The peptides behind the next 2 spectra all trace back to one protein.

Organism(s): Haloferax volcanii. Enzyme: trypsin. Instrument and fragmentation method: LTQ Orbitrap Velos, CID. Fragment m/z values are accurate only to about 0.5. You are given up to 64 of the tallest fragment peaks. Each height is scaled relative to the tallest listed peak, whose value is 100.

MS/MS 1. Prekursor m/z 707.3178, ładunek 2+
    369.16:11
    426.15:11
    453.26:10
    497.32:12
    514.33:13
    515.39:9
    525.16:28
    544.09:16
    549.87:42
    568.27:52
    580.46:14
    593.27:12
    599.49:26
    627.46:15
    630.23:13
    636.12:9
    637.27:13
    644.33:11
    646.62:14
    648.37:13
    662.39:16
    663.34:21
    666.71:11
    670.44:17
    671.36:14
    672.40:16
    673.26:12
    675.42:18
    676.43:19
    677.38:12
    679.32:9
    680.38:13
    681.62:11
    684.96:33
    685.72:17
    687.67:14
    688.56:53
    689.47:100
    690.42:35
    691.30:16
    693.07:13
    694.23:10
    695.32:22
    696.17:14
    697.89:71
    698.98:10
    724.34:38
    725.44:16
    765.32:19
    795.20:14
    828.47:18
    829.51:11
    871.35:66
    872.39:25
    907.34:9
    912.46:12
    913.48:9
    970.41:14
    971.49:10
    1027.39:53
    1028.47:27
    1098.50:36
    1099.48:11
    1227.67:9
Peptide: ESVAGVM[Oxidation]GVDYDR (99%)
Assigned peaks:
453.26,y3
568.27,y4
724.34,y6
871.35,y7
970.41,y8
1027.39,y9
514.33,y9^2+
1098.50,y10
549.87,y10^2+
599.49,y11^2+
369.16,b4-H2O
426.15,b5-H2O
672.40,b7-H2O
828.47,b9-H2O
697.89,precursor-H2O^2+
725.44,y6 isotope
829.51,b9-H2O isotope
872.39,y7 isotope
971.49,y8 isotope
1028.47,y9 isotope
1099.48,y10 isotope

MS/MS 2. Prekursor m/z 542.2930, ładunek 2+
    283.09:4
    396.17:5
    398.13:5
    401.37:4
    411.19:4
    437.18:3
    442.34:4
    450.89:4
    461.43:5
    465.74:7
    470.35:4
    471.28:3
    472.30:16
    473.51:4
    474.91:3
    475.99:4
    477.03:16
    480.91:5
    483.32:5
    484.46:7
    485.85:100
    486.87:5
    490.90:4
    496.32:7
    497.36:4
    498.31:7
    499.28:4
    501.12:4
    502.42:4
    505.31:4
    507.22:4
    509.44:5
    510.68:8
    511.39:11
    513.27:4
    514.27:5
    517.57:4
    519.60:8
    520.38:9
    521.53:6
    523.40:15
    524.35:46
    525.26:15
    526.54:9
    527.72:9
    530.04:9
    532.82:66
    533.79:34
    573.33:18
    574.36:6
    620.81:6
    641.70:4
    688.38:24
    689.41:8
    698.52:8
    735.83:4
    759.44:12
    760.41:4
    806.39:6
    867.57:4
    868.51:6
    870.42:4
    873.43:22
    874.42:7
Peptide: LPNADTPSLR (99%)
Assigned peaks:
472.30,y4
573.33,y5
688.38,y6
759.44,y7
873.43,y8
485.85,y9^2+
396.17,b4
511.39,b5
483.32,a5
532.82,precursor-H2O^2+
574.36,y5 isotope
689.41,y6 isotope
760.41,y7 isotope
874.42,y8 isotope

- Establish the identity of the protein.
  Cobaltochelatase subunit CobN (cobN, A0A8T5CIJ4).

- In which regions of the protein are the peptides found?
  LPNADTPSLR (720-729), ESVAGVMGVDYDR (730-742).

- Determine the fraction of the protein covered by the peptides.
  They account for 23 of the protein's 1284 residues (2%).